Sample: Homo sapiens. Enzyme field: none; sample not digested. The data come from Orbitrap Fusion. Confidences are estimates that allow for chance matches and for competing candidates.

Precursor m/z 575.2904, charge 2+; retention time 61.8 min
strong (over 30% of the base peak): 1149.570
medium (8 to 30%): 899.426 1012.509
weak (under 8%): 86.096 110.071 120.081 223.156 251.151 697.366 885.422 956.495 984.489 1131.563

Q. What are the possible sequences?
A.
1. HLSDREFVF (prob. 99%)

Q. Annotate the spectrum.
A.
697.366 y5
899.426 y7
1012.509 y8
251.151 b2
885.422 b7
984.489 b8
223.156 a2
956.495 a8
1149.570 prec
86.096 imm(L/I)
110.071 imm(H)
120.081 imm(F)

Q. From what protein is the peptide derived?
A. Alpha-ketoglutarate-dependent dioxygenase alkB homolog 3 (ALKBH3, Q96Q83), residues 48 to 56.